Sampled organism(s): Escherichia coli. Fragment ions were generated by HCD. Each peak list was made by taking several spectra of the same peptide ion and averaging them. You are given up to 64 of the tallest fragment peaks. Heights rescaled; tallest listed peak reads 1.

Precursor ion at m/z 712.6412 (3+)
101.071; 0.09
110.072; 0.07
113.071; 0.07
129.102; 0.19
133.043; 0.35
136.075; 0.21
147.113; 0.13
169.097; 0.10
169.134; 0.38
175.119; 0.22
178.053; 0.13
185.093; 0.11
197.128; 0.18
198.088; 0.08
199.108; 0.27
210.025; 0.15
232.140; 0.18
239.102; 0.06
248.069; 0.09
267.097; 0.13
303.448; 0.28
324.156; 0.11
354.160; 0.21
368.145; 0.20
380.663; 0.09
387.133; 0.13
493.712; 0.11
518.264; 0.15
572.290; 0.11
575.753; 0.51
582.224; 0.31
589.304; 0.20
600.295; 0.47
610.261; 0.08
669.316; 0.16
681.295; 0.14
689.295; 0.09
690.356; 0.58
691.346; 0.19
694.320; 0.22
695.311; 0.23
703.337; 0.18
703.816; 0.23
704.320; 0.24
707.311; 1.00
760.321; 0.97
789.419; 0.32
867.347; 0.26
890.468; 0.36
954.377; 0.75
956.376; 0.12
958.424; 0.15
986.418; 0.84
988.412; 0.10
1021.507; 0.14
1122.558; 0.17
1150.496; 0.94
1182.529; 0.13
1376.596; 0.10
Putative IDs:
* RC[Carbamidomethyl]PSVC[Carbamidomethyl]PEPVSC[Carbamidomethyl]PSTSC[Carbamidomethyl]R, 90%
Mods: carbamidomethylation on C2, carbamidomethylation on C6, carbamidomethylation on C12 and carbamidomethylation on C17
Calculated mass: 2134.9017 Da
Matched intensity: 56%
Marked peaks:
| m/z | ion |
|---|---|
| 133.043 | Imm-C(cam) |
| 169.134 | int PV-CO |
| 175.119 | y1 |
| 185.093 | int PS |
| 197.128 | int PV |
| 248.069 | int SC[Carbamidomethyl] |
| 324.156 | int PEP |
| 354.160 | y6 2+ |
| 380.663 | b6 2+ |
| 387.133 | int C[Carbamidomethyl]PE |
| 493.712 | b8 2+ |
| 572.290 | a5 |
| 575.753 | y10 2+ |
| 600.295 | b5 |
| 610.261 | y5 |
| 707.311 | y6 |
| 760.321 | b6 |
| 867.347 | y7 |
| 954.377 | y8 |
| 958.424 | a8 |
| 986.418 | b8 |
| 1150.496 | y10 |
| 1182.529 | b10 |
| 1376.596 | y12 |